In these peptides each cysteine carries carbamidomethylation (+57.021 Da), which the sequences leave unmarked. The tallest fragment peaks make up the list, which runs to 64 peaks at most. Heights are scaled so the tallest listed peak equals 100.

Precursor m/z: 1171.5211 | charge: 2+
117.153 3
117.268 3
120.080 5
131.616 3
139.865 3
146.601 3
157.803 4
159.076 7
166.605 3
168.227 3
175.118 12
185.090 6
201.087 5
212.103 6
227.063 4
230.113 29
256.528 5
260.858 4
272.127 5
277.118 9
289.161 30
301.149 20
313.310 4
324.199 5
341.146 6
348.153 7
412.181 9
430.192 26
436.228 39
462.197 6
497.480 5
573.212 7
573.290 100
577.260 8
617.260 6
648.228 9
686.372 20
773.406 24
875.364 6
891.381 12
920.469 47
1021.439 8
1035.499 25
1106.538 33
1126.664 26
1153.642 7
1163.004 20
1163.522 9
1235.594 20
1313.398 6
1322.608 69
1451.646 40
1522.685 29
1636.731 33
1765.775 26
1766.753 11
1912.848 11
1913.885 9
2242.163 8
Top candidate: SAAAEFENAESEADFSIHFNR 0.99
Matched intensity: 79%
Observed mass: 2341.028 Da
Order not shown by the fragments: S1-A2, S11-E12
Fragment matches:
573.290,y4
1322.608,y11
920.469,y7
1451.646,y12
436.228,y3
1636.731,y14
1106.538,y9
289.161,y2
1522.685,y13
230.113,b3
1765.775,y15
430.192,b5
1035.499,y8
773.406,y6
301.149,b4
1163.004,precursor-NH3^2
686.372,y5
891.381,b9
175.118,y1
1912.848,y16
277.118,int. EF
412.181,b5-H2O
1021.439,y17^2
577.260,b6
159.076,b2
348.153,int. AEF
462.197,int. FENA
212.103,b3-H2O
201.087,int. AE
120.080,immonium F

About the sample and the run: The sample was taken from Homo sapiens. Fragmentation technique: HCD.